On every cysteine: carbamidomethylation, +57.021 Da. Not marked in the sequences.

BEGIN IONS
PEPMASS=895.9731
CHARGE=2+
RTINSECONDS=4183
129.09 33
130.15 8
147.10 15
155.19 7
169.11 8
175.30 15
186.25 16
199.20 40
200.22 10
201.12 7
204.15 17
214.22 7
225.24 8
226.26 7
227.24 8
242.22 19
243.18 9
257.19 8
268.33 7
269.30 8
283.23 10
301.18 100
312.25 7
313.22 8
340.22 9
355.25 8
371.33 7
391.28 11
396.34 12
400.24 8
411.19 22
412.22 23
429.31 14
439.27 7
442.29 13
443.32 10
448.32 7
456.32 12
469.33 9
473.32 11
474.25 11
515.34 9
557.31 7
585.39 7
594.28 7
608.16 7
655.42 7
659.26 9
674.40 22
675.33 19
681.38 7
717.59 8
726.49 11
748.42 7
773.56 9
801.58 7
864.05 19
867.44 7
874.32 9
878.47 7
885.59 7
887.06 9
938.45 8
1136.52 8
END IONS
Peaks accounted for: y1-H2O (129.09) | y1 (147.10) | b2-NH3 (169.11) | b2 (186.25) | y2 (204.15) | b3-H2O (225.24) | b3 (243.18) | y3-H2O (283.23) | y3 (301.18) | b4-NH3 (340.22) | y4-H2O (411.19) | y4-NH3 (412.22) | y4 (429.31) | b5-NH3 (439.27) | b5 (456.32) | a6 (557.31) | b6 (585.39) | y6 (655.42) | y7 (726.49) | b7 (748.42) | y15²⁺ (867.44) | parent-H2O²⁺ (887.06) | a8 (938.45) | b10 (1136.52)
Proposed sequence: GKGNVEYW[Dioxidation]VALIQPGK
Probability correct: 0.85
Mods: dioxidation on W8; Precursor mass error: -2.6 ppm; Bonds covered: 12 of 15; Measured neutral mass: 1789.932 Da; Stretches of unproven order: N4-V5, W8-V9

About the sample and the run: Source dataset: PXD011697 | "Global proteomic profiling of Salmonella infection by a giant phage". Conditions of this sample: organism: Salmonella enterica serovar Typhimurium; material: cells; medium: M9CA medium with glucose. The proteins underwent trypsin digestion. MS used: Orbitrap Fusion Lumos. Fragment tolerance: 0.5 m/z.